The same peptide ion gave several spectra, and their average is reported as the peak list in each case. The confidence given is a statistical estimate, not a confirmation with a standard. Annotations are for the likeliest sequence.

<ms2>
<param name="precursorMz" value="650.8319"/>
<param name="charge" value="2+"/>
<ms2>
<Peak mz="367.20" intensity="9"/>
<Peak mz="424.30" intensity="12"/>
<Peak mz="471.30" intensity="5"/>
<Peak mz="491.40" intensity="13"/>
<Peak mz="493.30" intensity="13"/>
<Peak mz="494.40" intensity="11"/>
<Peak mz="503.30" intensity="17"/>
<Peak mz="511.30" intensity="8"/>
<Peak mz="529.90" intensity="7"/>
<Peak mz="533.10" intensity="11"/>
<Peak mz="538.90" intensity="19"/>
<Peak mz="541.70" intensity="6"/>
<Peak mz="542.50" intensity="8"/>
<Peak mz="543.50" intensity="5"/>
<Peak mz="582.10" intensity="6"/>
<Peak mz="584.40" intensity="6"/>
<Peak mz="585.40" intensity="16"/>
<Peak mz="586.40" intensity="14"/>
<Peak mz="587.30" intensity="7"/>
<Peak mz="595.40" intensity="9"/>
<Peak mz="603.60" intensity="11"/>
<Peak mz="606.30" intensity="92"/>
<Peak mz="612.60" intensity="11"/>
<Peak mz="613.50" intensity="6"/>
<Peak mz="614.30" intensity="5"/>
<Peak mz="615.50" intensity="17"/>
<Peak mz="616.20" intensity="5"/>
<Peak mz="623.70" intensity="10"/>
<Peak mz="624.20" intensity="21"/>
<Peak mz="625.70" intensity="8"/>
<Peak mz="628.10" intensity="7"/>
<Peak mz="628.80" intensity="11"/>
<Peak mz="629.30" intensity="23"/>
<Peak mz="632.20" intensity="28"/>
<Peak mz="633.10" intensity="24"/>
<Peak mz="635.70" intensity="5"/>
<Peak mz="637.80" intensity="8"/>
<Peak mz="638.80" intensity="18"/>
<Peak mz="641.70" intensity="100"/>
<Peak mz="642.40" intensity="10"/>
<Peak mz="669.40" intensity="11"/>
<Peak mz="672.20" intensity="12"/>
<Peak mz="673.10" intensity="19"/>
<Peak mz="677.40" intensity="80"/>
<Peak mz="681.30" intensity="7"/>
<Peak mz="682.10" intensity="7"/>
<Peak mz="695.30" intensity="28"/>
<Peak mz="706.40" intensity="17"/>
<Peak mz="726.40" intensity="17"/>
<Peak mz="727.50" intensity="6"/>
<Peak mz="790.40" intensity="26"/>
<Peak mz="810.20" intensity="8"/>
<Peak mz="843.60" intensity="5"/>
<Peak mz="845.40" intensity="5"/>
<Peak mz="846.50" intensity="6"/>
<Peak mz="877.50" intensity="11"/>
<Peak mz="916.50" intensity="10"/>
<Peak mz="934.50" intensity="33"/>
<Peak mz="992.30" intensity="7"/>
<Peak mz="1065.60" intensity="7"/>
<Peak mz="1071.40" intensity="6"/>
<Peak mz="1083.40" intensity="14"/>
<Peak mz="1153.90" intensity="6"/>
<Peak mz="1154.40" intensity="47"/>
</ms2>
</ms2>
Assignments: [(491.40, "y4"), (606.30, "y5 +D"), (677.40, "y6 +A"), (790.40, "y7 +I"), (877.50, "y8 +S"), (934.50, "y9 +G"), (503.30, "y10^2+ +A"), (538.90, "y11^2+ +A"), (595.40, "y12^2+ +L"), (367.20, "b4"), (424.30, "b5 +G"), (511.30, "b6 +S"), (624.20, "b7 +I"), (695.30, "b8 +A"), (810.20, "b9 +D"), (1083.40, "b11 +C[Carbamidomethyl]L"), (1154.40, "b12 +A"), (916.50, "y9-H2O"), (493.30, "b6-H2O"), (1065.60, "b11-H2O"), (641.70, "precursor-H2O^2+")]
Likeliest peptide: Q[Gln->pyro-Glu]LAAGSIADC[Carbamidomethyl]LAK
Confidence in the match: secure, 99%
Runners-up: none close
Elemental formula: C55H93N15O19S; Cleavages seen: 11 of 12; Protein: Plasminogen (Plg, Q01177); Location: 40-52; Organism: Rattus norvegicus

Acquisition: Sample: Rattus norvegicus. Dissociation method: CID. Fragment masses are of low resolution, good to about 0.5 m/z.